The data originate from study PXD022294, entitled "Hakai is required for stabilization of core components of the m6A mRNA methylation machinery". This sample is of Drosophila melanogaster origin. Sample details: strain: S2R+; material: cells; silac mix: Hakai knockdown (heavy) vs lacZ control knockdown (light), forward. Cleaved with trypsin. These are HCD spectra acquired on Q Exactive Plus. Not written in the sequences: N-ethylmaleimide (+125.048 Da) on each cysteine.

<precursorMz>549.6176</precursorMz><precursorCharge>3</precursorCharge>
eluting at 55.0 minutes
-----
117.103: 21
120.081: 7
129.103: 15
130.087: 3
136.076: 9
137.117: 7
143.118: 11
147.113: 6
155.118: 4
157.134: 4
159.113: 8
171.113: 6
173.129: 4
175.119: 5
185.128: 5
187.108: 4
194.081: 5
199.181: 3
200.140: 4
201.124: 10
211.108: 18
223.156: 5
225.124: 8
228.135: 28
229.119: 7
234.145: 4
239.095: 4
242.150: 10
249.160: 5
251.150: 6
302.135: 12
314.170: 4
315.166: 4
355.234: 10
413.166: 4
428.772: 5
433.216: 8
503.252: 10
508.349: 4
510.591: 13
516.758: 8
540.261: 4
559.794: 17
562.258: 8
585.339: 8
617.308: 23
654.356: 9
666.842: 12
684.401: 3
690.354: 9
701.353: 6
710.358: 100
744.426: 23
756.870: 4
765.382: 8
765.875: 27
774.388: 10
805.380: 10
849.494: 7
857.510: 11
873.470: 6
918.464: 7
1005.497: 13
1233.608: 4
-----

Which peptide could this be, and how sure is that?
VQSVDLSLDKEGNSR
Probability correct: 99%

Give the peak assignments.
internal SV-CO at 159.11, internal LS-CO at 173.13, y1 at 175.12, internal SV at 187.11, a2 at 200.14, internal LS at 201.12, b2-NH3 at 211.11, b2 at 228.14, internal DL at 229.12, internal SVD at 302.14, b3 at 315.17, y4 at 433.22, y9++ at 503.25, y10++ at 559.79, y5 at 562.26, y11++ at 617.31, y12++ at 666.84, y6 at 690.35, y13-H2O++ at 701.35, y13++ at 710.36, y14-H2O++ at 765.38, y14-NH3++ at 765.88, y14++ at 774.39, y7 at 805.38, y8 at 918.46, y9 at 1005.50, y11 at 1233.61

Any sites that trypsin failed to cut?
Yes: after K10 (1 in all).